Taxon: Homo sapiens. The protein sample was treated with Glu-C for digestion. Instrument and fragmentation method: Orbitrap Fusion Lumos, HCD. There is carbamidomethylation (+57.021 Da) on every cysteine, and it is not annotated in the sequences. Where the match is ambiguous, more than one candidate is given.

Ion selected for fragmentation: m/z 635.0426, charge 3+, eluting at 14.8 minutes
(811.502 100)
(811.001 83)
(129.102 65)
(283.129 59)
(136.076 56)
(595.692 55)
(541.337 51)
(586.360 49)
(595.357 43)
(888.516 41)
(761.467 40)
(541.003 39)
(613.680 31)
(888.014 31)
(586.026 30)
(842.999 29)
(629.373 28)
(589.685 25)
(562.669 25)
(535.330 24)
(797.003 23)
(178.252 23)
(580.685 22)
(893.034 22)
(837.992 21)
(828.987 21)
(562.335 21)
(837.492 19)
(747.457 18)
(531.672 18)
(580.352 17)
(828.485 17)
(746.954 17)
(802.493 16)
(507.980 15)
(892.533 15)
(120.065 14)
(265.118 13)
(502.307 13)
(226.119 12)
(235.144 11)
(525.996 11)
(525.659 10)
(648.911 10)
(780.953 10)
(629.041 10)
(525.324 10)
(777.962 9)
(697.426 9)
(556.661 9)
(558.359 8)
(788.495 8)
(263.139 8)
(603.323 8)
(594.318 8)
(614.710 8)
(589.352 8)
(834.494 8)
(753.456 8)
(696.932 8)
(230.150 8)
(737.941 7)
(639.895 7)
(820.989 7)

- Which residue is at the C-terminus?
  T, that is, threonine.

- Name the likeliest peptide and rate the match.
  KTISKTKGRPKAPQVYT [almost certain]

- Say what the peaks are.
  811.502 is b15++ isotope, 811.001 is b15++, 283.129 is y2, 136.076 is imm. Y, 541.337 is b5-NH3, 888.516 is y16++ isotope, 761.467 is b14++, 888.014 is y16++, 629.373 is p-NH3+++, 893.034 is b16++ isotope, 837.992 is y15++ isotope, 828.987 is y15-H2O++ isotope, 837.492 is y15++, 828.485 is y15-H2O++, 802.493 is b15-NH3++, 892.533 is b16++, 120.065 is y1, 265.118 is y2-H2O, 648.911 is b12++, 780.953 is y14++, 629.041 is p-H2O+++, 558.359 is b5, 230.150 is b2

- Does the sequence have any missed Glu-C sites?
  There are none.